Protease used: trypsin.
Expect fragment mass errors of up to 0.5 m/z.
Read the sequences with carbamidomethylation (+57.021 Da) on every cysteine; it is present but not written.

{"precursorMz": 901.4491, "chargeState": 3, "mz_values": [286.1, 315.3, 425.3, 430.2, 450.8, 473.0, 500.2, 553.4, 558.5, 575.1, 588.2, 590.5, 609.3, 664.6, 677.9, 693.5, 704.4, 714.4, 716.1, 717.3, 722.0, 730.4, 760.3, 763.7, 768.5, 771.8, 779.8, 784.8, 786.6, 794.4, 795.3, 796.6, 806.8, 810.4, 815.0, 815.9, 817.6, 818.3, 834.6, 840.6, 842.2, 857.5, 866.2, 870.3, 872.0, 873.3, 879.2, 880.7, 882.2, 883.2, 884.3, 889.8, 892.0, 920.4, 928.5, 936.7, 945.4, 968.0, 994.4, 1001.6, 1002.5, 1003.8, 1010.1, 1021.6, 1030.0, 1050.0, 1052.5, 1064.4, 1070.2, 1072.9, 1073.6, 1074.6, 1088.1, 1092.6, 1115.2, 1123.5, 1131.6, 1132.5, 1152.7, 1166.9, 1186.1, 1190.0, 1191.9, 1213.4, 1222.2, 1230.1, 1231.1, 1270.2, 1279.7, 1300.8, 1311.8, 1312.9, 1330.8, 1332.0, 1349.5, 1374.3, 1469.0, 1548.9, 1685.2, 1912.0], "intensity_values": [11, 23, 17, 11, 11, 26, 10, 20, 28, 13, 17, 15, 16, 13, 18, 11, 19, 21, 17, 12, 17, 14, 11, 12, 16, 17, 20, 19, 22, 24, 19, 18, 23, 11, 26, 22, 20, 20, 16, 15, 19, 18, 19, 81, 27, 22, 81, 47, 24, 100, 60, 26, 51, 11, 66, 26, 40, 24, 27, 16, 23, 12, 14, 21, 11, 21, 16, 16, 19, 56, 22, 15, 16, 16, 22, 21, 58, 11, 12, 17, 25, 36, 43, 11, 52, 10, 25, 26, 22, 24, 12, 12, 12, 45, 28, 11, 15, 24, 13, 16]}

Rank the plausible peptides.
{"EGGSQVSGLMGQLQNTLGQTQQQANK": "very strong"}

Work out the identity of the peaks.
588.2,y5
817.6,y7
945.4,y8
1002.5,y9
1330.8,y12
786.6,y14 2+
879.2,y16 2+
1030.0,y19 2+
1072.9,y20 2+
1230.1,y23 2+
1131.6,b12
794.4,b16 2+
994.4,b20 2+
1186.1,b23 2+
677.9,b14-H2O 2+
558.5,y10 2+ or b6
928.5,b10-H2O or y8-NH3
1132.5,b12 isotope